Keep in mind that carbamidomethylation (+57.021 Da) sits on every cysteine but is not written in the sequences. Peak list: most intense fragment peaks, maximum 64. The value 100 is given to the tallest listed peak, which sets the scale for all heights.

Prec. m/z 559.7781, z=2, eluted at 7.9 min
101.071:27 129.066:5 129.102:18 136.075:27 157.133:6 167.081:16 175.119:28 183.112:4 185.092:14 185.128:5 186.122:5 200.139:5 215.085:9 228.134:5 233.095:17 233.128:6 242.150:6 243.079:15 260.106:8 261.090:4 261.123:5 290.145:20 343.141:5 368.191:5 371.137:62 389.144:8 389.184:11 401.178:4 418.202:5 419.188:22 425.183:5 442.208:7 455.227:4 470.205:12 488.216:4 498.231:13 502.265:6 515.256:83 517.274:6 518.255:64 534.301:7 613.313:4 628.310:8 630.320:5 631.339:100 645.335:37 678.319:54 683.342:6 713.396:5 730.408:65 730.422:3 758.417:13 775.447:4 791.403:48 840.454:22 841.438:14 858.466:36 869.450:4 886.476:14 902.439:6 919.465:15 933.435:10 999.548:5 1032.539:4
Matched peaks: y1 175.119, y2 290.145, y3 419.188, y4 518.255, y5 631.339, y6 730.408, y7 858.466, b2 261.090, b3 389.144, b4 488.216, y3-H2O 401.178, y7-H2O 840.454, y7-NH3 841.438, b2-H2O 243.079, b3-H2O 371.137, b4-H2O 470.205, b6-NH3 683.342, a2 233.095, internal QV-CO 200.139, internal QV 228.134, internal MQ 260.106, imm. Q 101.071
First choice: EMQVIVEDR
ID confidence: 99%
Next best: n/a
Chemical formula: C46H79N13O17S | Error: -1.9 ppm | Share of listed intensity explained: 51% | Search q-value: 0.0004 | Measured neutral mass: 1117.542 Da | Order taken from the database: E1-M2

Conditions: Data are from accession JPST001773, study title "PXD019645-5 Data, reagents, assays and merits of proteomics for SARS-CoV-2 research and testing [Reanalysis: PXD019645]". Cleavage enzyme: trypsin. The instrument was Orbitrap Fusion Lumos.